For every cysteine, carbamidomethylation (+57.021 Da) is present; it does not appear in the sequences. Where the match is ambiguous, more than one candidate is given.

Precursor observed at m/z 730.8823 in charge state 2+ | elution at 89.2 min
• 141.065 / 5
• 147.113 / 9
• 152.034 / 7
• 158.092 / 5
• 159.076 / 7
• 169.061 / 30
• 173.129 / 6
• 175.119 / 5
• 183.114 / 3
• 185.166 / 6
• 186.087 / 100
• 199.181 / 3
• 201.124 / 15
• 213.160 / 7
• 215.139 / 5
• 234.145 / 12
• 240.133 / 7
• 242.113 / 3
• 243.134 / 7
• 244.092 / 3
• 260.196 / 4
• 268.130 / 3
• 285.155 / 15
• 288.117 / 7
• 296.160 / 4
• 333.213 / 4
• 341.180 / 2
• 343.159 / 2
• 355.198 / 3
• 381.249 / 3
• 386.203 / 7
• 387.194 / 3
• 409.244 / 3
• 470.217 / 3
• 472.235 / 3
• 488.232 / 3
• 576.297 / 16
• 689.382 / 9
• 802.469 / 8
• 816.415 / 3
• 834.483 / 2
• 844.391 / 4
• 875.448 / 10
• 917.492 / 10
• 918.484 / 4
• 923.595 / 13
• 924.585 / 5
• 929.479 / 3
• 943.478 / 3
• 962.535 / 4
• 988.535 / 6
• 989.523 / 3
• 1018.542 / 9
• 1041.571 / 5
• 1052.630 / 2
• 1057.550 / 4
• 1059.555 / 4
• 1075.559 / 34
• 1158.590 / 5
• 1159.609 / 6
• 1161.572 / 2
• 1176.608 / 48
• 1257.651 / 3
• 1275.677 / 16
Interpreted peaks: {"internal TG-H2O": 141.07, "y1": 147.11, "a2": 158.09, "internal TG": 159.08, "b2-NH3": 169.06, "internal VT-CO": 173.13, "internal VT-H2O": 183.11, "b2": 186.09, "internal VT": 201.12, "y2": 234.15, "internal NE": 244.09, "b3-NH3": 268.13, "b3": 285.16, "y3": 333.21, "internal NEV": 343.16, "b4": 386.20, "y5": 576.30, "y6": 689.38, "y7": 802.47, "y8": 917.49, "y9": 1018.54, "y10-H2O": 1057.55, "y10": 1075.56, "y11-H2O": 1158.59, "y11": 1176.61, "y12": 1275.68}
Possible peptides:
1. GQVTGTDLINEVSK (99%)
Chemical formula: C61H105N17O24; Calculated monoisotopic mass: 1459.7518 Da; Error: -1.2 ppm; Share of listed intensity explained: 70%; Backbone bonds with an ion: 11 of 13; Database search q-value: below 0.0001; Species: Rattus norvegicus; Precursor neutral mass: 1459.750 Da

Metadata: The sample was taken from Rattus norvegicus. Recorded for this sample: strain: Sprague-Dawley; material: liver; treatment: none (standard diet alone); dose: 0 mg/kg body weight; medium: standard diet; time: 12 weeks. Digestion protease: trypsin. Spectra were recorded on Q Exactive using HCD fragmentation.